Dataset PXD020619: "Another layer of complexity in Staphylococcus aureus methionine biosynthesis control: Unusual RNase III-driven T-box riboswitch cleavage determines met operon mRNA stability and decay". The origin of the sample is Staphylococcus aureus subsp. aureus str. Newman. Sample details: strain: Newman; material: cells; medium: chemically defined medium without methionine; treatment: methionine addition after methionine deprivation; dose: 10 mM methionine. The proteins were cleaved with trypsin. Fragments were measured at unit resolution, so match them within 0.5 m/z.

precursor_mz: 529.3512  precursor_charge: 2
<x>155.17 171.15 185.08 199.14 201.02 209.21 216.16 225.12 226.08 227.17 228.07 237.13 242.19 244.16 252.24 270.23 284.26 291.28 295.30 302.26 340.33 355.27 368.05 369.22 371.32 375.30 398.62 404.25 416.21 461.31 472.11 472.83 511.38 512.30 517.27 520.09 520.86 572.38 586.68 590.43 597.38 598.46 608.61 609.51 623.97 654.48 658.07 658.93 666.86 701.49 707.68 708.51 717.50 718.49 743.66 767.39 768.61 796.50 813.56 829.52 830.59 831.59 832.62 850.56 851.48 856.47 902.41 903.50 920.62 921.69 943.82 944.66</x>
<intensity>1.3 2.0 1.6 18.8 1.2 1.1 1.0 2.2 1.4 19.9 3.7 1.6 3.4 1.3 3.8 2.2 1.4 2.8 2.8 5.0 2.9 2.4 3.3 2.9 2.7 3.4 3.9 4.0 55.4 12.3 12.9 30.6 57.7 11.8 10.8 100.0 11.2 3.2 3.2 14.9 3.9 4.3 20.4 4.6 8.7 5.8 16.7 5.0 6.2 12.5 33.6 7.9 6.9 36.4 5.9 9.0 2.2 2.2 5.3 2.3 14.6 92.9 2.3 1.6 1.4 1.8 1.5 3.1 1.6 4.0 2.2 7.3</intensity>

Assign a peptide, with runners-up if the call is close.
{"ILIQEGIK[+8.0142]K[+8.0142]": "99%"}

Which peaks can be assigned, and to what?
[(155.17, "y1"), (291.28, "y2"), (404.25, "y3"), (461.31, "y4"), (590.43, "y5"), (718.49, "y6"), (831.59, "y7"), (416.21, "y7(2+)"), (944.66, "y8"), (472.83, "y8(2+)"), (227.17, "b2"), (340.33, "b3"), (597.38, "b5"), (654.48, "b6"), (767.39, "b7"), (903.50, "b8"), (572.38, "y5-H2O"), (701.49, "y6-NH3"), (813.56, "y7-H2O"), (209.21, "b2-H2O"), (199.14, "a2"), (520.09, "parent-H2O(2+)"), (832.62, "y7 M+1")]

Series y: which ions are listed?
y1, y2, y3, y4, y5, y6, y7 and y8.

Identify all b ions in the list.
b2, b3, b5, b6, b7 and b8.